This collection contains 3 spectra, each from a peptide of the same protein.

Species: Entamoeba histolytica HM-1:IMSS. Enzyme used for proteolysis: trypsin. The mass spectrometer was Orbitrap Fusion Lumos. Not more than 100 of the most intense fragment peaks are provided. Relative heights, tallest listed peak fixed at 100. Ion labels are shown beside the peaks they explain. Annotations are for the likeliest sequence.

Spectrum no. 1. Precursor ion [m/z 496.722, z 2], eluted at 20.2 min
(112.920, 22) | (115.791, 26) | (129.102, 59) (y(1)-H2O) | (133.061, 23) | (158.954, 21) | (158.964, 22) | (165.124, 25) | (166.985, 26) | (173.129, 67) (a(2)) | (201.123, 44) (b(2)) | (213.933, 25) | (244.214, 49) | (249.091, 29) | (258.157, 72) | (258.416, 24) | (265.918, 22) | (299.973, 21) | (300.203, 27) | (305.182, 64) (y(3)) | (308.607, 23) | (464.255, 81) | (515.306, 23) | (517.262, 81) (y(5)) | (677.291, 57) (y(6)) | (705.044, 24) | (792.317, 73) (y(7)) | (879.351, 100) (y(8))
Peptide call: LSDC[+57.0215]PDGTK
Probability correct: 0.99

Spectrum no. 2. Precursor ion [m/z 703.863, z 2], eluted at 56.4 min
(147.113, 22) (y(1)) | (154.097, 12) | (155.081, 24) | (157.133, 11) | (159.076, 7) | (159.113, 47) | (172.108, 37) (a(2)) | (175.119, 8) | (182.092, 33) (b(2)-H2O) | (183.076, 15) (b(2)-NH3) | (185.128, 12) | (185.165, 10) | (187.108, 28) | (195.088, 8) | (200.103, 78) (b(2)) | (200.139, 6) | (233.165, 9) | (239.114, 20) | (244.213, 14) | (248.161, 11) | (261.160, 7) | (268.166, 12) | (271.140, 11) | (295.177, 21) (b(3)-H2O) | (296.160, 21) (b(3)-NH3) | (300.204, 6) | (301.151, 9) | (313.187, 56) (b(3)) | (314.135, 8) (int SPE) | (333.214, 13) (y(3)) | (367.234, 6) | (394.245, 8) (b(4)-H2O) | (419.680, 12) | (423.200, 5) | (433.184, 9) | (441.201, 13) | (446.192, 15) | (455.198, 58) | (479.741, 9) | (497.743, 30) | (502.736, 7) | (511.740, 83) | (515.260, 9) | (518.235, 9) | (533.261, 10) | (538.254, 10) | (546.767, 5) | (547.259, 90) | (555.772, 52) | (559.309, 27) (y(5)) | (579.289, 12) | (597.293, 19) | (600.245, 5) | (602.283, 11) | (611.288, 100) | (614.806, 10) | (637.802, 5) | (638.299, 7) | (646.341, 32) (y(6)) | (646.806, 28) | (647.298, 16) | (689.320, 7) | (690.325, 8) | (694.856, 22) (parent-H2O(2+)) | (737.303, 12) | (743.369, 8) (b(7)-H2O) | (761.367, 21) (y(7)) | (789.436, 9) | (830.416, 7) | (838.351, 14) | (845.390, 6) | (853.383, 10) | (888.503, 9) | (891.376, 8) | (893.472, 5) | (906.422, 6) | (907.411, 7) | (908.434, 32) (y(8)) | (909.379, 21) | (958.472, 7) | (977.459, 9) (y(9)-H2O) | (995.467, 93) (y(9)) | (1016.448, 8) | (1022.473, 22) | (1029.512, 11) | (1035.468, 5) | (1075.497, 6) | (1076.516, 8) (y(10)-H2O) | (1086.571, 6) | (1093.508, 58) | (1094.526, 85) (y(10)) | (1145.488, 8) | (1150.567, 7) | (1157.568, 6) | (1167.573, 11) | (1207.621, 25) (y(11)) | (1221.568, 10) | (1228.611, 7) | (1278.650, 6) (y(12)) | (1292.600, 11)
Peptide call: QAIVSFDSPESVK
Probability correct: 0.99

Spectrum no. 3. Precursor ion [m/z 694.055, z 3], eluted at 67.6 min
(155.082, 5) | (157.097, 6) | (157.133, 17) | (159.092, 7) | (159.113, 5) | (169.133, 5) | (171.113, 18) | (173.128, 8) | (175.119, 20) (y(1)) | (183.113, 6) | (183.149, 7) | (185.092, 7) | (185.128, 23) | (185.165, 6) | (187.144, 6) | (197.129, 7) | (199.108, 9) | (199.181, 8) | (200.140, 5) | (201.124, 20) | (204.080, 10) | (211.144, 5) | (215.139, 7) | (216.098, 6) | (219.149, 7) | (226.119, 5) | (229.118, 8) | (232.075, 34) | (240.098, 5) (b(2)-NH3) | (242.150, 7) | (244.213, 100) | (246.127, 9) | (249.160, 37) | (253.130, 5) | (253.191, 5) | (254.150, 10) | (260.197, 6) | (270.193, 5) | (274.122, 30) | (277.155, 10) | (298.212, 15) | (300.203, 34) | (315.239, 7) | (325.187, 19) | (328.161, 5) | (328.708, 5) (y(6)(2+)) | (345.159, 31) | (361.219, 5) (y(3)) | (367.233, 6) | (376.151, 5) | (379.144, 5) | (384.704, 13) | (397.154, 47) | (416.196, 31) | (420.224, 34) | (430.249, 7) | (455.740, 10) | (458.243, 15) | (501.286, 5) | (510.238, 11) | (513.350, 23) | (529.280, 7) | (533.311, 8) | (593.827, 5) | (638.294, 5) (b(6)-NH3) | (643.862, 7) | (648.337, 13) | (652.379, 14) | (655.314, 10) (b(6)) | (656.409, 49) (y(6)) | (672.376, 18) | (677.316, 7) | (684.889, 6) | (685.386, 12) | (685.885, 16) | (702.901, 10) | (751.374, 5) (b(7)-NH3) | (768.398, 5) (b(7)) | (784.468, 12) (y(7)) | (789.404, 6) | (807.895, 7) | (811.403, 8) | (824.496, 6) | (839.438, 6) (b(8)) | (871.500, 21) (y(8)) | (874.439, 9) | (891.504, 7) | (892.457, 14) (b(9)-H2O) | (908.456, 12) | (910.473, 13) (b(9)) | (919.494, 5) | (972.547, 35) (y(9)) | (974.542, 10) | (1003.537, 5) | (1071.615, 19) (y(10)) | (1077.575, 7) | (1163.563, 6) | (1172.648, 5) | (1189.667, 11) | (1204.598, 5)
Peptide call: QQINNGIAAVVTSQPVVSVR
Probability correct: 0.99

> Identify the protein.
RNA-binding protein, putative (EHI_053170, C4M3D4).

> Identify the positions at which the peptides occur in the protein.
LSDCPDGTK (39-47), QAIVSFDSPESVK (48-60), QQINNGIAAVVTSQPVVSVR (216-235).

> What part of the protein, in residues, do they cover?
Covered residues: 42/337 (12%).